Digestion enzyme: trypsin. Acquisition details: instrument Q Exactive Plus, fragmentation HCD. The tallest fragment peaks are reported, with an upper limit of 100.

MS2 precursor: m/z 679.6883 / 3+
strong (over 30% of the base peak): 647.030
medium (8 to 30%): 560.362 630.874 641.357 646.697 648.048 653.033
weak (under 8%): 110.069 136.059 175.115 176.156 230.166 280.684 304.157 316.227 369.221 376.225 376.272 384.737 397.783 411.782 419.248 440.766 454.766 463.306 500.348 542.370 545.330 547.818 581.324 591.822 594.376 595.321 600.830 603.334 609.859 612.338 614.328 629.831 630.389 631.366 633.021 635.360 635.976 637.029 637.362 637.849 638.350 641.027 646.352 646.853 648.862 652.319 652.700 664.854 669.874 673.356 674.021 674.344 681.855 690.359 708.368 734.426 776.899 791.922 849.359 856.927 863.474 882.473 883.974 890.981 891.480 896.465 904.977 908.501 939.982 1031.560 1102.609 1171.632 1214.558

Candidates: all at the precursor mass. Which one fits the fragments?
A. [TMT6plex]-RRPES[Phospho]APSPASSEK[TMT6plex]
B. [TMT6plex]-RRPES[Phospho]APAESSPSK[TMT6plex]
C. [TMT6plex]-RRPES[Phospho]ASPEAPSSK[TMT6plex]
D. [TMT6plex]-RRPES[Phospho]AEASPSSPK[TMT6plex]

Answer: B
b and y ions matched in the spectrum: 5 for A, 11 for B, 6 for C and 7 for D.

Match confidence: 0.99
Fragment annotation: 376.272 y1; 463.306 y2; 560.362 y3; 280.684 y3²⁺; 734.426 y5; 863.474 y6; 1031.560 y8; 1102.609 y9; 542.370 b2; 384.737 b4²⁺; 652.319 b9²⁺; 1171.632 y10-H3PO4; 376.225 b4-NH3²⁺; 419.248 b5-H3PO4²⁺; 454.766 b6-H3PO4²⁺; 603.334 b9-H3PO4²⁺; 646.853 b10-H3PO4²⁺; 690.359 b11-H3PO4²⁺; 647.030 p-H3PO4³⁺; 674.021 p-NH3³⁺